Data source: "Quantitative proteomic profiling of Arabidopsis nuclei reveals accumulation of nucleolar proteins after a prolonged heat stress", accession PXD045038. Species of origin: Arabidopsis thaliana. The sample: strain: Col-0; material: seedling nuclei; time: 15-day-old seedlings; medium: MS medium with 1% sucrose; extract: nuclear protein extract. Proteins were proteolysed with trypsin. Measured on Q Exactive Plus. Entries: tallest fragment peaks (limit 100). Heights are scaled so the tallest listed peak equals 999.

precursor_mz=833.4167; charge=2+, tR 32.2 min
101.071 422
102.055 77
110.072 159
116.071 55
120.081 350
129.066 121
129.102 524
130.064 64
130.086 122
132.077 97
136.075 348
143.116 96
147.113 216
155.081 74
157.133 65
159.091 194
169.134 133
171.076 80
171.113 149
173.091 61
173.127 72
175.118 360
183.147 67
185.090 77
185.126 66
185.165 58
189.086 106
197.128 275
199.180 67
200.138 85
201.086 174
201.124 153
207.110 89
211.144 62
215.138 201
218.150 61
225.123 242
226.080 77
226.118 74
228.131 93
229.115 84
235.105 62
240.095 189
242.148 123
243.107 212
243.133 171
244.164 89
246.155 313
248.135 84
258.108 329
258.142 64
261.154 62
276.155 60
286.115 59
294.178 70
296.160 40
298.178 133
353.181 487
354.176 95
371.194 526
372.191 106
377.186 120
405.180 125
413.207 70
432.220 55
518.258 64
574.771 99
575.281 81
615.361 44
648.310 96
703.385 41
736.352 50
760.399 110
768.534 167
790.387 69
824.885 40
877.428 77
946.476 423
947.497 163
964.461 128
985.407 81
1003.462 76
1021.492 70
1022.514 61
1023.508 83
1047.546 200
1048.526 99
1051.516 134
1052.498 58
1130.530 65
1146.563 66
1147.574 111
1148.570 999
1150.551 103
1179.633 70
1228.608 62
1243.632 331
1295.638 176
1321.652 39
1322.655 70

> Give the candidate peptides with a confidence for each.
1. ELQFPSSSSSAIAN(deam)AR	85%

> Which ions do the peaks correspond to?
1148.570  y12
371.194  b3
353.181  b3-H2O
946.476  y10-H2O
101.071  imm Q
175.118  y1
120.081  imm F
258.108  internal AN(deam)A
246.155  y2
225.123  b2-H2O
215.138  a2
1295.638  y13
243.133  b2
1051.516  y11
964.461  y10
574.771  y12^2
648.310  y13^2
877.428  y9
102.055  a1
1130.530  y12-H2O
518.258  b4
432.220  y4
703.385  y7
824.885  precursor-NH3^2

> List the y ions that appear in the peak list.
y1, y2, y4, y7, y9, y10, y11, y12 and y13.

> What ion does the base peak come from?
That's y12 at m/z 1148.570, in other words the last 12 residues (PSSSSSAIANAR), charge 1+.

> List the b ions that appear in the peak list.
b2, b3 and b4.

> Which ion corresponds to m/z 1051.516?
That peak, m/z 1051.516, is y11: the last 11 residues (SSSSSAIANAR), charge 1+.